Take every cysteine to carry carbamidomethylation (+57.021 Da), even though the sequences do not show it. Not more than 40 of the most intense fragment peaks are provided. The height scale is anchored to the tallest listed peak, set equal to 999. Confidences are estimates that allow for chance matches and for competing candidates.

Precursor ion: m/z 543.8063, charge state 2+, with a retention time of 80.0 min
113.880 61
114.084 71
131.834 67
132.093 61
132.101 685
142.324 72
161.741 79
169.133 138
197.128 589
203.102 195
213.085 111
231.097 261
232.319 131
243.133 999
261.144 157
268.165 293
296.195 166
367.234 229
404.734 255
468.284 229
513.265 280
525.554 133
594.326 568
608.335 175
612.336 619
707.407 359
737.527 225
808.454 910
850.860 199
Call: VPVATGSLTEL 0.99
Modified residues: none | Elemental formula: C48H83N11O17 | Explained intensity: 82% | Backbone bonds with an ion: 7 of 10 | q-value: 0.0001 | Measured neutral mass: 1085.598 Da | Termini: one end was not made by the enzyme | Order taken from the database: V1-P2, G6-S7, L8-T9
Explained peaks: y1 at 132.101, a2 at 169.133, b2 at 197.128, internal-TE-CO at 203.102, internal-TE-H2O at 213.085, internal-TE at 231.097, y2-H2O at 243.133, y2 at 261.144, internal-PVA at 268.165, b3 at 296.195, b4 at 367.234, b5 at 468.284, internal-PVATGS at 513.265, b7-H2O at 594.326, b7 at 612.336, b8-H2O at 707.407, b9-H2O at 808.454

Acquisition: Sampled organism(s): Staphylococcus aureus. The proteins had been digested by trypsin. Spectrometer: Orbitrap Fusion Lumos.